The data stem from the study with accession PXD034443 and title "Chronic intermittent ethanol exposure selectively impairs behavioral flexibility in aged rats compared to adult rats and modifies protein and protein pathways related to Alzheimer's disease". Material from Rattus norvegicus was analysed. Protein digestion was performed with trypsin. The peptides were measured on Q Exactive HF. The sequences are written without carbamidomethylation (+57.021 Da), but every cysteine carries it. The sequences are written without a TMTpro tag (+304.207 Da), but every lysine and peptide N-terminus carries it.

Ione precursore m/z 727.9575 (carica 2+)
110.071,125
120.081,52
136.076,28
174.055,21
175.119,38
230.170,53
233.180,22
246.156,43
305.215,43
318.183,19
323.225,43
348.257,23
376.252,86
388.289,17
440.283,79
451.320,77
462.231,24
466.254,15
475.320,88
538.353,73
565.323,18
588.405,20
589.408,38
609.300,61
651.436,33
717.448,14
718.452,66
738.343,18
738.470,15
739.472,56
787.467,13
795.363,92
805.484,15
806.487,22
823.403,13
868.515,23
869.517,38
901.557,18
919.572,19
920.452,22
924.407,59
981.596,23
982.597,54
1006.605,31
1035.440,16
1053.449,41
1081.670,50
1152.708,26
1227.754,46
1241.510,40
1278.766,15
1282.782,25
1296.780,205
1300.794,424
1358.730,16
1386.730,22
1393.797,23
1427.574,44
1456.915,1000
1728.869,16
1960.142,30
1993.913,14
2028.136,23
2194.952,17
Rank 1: AVIESLSK
Reliability: 90%
Alternatives: -
Calculated monoisotopic mass: 1453.9001 Da | Matched intensity: 12% | Backbone bonds with an ion: 7 of 7 | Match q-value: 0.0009 | From protein: MAGUK p55 subfamily member 3 (Mpp3, O88954) | Protein positions: 567-574 | Species: Rattus norvegicus | Observed mass: 1453.900 Da | Stretches of unproven order: none
Labelled peaks: [(475.32, "b2"), (376.25, "b1"), (451.32, "y1"), (538.35, "y2"), (305.22, "cleaved tag"), (651.44, "y3"), (348.26, "a1"), (588.41, "b3"), (738.47, "y4"), (717.45, "b4")]